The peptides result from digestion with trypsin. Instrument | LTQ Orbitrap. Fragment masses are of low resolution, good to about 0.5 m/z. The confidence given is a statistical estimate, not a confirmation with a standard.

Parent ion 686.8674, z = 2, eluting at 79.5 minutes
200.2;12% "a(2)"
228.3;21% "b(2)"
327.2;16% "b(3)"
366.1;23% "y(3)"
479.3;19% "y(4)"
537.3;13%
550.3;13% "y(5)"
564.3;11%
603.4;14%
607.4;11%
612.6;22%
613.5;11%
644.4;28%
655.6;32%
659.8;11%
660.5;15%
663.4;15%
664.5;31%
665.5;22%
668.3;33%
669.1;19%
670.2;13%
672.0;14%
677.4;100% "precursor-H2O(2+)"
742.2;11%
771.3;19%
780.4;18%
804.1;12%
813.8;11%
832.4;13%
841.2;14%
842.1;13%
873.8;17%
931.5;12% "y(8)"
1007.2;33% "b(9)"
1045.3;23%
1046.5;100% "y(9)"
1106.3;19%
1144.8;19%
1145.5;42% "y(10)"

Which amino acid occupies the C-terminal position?
Lysine (K).

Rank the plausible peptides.
NLVDSYMAIVNK[Label:13C(6)] (confidence 0.99)

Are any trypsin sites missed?
None present.

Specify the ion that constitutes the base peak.
m/z 677.4 is labelled precursor-H2O(2+), which refers to the whole peptide after loss of water.

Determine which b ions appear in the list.
b2, b3 and b9.

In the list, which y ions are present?
y3, y4, y5, y8, y9 and y10.